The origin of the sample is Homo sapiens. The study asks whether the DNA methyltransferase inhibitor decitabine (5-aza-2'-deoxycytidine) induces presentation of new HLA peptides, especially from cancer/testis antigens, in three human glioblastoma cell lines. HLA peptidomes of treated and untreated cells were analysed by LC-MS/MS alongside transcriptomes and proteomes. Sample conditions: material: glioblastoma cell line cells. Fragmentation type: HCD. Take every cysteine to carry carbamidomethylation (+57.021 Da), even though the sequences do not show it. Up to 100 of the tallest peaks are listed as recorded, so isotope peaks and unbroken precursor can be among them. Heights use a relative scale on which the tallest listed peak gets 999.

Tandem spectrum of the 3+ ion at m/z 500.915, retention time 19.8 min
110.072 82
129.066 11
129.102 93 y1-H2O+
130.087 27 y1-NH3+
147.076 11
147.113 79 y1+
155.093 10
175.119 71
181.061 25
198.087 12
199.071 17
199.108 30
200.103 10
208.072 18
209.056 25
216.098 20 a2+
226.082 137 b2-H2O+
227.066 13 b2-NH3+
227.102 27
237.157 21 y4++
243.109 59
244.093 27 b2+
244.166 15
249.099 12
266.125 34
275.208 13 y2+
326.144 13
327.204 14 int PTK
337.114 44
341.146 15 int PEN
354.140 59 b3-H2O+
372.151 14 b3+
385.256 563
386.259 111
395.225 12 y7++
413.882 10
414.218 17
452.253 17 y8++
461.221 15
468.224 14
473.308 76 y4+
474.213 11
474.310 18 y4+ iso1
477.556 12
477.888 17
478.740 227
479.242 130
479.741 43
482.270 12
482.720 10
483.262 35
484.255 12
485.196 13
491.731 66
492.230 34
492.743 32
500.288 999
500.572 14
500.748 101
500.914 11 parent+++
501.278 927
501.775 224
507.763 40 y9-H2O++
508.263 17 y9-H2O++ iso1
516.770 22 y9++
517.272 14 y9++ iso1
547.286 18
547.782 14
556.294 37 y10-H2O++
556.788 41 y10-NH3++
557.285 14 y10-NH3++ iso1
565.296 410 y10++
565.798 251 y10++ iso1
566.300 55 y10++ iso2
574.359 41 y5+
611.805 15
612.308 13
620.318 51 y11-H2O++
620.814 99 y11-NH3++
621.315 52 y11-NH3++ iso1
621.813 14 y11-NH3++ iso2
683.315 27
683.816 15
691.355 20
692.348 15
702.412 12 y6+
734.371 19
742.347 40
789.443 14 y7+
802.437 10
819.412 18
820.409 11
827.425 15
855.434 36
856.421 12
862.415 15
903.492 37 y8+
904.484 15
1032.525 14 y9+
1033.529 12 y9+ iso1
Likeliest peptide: ENQPENSQTPTKK
Reliability: confident, 99%
Calculated mass: 1499.7216 Da; Intensity explained: 30%; Protein: Cell division cycle protein 20 homolog (CDC20, Q12834); Residues: 98-110; Precursor neutral mass: 1499.723 Da; Order taken from the database: E1-N2, P10-T11